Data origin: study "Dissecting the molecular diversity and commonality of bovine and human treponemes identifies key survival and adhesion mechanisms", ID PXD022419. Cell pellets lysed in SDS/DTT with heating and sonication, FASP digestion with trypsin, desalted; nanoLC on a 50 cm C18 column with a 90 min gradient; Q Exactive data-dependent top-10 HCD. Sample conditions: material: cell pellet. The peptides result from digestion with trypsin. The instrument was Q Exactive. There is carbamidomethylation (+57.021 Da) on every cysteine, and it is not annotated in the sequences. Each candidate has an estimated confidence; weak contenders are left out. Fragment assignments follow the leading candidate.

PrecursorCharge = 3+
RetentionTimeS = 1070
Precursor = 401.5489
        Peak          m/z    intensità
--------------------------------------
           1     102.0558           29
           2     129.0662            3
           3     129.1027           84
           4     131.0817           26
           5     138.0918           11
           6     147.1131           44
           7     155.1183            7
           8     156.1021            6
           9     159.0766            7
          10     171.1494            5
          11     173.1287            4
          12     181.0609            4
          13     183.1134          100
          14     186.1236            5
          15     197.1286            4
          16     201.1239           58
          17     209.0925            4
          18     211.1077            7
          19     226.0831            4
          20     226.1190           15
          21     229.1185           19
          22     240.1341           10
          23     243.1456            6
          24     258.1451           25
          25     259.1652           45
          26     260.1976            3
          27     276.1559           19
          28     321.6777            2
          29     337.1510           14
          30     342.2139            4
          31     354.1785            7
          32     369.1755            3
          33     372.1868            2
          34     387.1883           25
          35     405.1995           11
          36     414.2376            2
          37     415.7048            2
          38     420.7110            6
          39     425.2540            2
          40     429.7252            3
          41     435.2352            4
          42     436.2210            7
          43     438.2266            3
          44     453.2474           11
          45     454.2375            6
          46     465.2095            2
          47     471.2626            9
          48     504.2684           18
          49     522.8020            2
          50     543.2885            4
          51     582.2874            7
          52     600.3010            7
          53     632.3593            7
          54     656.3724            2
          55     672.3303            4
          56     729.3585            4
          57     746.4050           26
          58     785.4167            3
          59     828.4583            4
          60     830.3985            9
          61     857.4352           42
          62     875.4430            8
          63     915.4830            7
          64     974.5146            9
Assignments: 147.1131 y1 +K | 276.1559 y2 +E | 405.1995 y3 +E | 504.2684 y4 +V | 632.3593 y5 +K | 746.4050 y6 +N | 875.4430 y7 +E | 438.2266 y7^2+ | 974.5146 y8 +V | 229.1185 b2 +EV | 129.1027 y1-H2O | 258.1451 y2-H2O | 387.1883 y3-H2O | 857.4352 y7-H2O | 211.1077 b2-H2O | 102.0558 a1 | 201.1239 a2 | 243.1456 internal-NK | 342.2139 internal-NKV | 354.1785 internal-ENK-H2O | 372.1868 internal-ENK
ID: EVVENKVEEK, probability 0.99
Modified residues: none; Formula: C51H87N13O20; Monoisotopic mass: 1201.6190 Da; Precursor mass error: +4.8 ppm; Explained intensity: 54%; Bonds covered: 8 of 9; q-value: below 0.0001; From protein: Putative ABC transporter substrate-binding protein (TPHV1_330010, A0A0B7GXV5)